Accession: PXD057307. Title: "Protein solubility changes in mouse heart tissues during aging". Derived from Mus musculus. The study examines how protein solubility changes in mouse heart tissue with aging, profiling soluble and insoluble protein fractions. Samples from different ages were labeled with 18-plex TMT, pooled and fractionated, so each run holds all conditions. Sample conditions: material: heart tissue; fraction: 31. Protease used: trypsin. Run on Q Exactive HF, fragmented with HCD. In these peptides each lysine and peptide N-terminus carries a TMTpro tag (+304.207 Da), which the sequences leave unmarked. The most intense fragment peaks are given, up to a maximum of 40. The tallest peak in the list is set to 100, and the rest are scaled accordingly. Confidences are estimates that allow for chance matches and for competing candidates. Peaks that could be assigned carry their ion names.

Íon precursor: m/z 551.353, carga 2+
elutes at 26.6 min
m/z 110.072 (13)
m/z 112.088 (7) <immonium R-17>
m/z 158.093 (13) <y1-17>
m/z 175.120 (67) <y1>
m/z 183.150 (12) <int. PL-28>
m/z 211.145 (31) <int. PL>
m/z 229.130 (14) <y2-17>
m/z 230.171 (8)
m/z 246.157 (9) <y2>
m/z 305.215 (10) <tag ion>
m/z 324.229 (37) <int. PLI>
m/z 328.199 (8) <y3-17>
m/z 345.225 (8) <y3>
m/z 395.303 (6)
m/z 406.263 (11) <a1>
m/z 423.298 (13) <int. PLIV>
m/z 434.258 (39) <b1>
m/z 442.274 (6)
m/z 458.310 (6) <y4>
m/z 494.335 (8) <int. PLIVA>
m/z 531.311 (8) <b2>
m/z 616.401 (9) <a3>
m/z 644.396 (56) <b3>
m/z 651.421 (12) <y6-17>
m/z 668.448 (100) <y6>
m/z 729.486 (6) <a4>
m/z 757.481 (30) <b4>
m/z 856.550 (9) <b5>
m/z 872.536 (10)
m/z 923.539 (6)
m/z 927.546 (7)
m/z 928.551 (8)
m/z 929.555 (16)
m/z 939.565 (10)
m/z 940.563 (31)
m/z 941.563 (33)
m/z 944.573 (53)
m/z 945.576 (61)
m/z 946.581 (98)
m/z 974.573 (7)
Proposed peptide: EPLIVAR
ID confidence: secure, 99%
Other contenders: none close
PTMs: only the fixed ones
Elemental formula: C44[13C]7H89N11[15N]2O13
Calculated mass: 1100.6878 Da
Source protein: Probable cysteine--tRNA ligase, mitochondrial (Cars2, Q8BYM8)
Protein positions: 48-54
Species: Mus musculus